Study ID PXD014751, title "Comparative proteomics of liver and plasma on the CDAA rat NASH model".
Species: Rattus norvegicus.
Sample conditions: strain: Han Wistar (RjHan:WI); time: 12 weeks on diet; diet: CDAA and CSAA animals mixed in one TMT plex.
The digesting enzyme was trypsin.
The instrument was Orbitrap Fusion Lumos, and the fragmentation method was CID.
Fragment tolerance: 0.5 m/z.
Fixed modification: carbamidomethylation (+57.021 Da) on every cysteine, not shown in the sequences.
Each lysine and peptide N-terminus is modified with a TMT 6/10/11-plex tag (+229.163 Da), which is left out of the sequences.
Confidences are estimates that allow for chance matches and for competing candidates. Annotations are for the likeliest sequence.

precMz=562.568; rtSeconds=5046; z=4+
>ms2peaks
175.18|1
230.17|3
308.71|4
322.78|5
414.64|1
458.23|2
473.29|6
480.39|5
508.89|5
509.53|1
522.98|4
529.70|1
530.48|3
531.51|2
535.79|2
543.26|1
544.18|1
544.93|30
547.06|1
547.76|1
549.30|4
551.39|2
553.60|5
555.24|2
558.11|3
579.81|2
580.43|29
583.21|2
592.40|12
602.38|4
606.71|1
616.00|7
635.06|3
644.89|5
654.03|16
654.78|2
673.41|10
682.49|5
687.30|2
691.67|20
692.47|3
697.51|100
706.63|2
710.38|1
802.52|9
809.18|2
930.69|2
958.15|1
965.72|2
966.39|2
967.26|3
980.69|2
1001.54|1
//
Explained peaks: 322.78 [b2 2+], 473.29 [y5], 480.39 [y7 2+], 522.98 [b6 2+], 544.93 [y8 2+], 580.43 [b7 2+], 592.40 [b10 3+], 644.89 [b8 2+], 654.03 [b13 3+], 691.67 [b14 3+], 802.52 [y13 2+]
Sequences that fit:
1. GKPSSEDEKEAGGLR	0.99
Mods: only the fixed ones; Elemental formula: C87[13C]12H166N23[15N]3O32; Calculated mass: 2246.2475 Da; Explained intensity: 41%; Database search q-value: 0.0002; Taxon: Rattus norvegicus; Precursor neutral mass: 2246.243 Da; Stretches of unproven order: G1-K2, P3-E6, K9-E10, A11-G13